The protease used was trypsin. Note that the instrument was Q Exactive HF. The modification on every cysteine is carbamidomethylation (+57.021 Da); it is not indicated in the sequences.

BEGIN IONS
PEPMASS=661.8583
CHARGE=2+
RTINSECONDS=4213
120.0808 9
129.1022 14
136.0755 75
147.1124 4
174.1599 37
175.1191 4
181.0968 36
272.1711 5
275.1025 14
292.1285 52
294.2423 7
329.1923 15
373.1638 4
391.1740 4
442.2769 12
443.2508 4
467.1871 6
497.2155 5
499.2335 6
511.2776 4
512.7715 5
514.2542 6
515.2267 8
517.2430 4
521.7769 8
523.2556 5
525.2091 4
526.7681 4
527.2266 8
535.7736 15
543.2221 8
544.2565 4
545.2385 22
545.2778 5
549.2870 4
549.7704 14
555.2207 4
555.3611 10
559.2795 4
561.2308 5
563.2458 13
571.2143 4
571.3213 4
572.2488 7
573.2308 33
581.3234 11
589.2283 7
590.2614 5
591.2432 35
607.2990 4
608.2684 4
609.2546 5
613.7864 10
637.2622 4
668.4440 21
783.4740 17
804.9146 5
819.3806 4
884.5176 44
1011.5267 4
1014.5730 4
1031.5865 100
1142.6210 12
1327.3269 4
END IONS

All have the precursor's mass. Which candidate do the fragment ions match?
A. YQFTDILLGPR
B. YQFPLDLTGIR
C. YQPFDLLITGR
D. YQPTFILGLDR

The answer is A. Tally of matched b and y ions: 10 for A, 4 for B, 3 for C and 3 for D.

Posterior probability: 99%
Explained peaks:
- 120.08: imm(F)
- 136.08: imm(Y)
- 175.12: y1
- 272.17: y2
- 275.10: b2-NH3
- 292.13: b2
- 329.19: y3
- 442.28: y4
- 443.25: int. TDIL
- 555.36: y5
- 571.32: y10-H2O++
- 637.26: b5-H2O
- 668.44: y6
- 783.47: y7
- 884.52: y8
- 1031.59: y9
- 1142.62: y10-NH3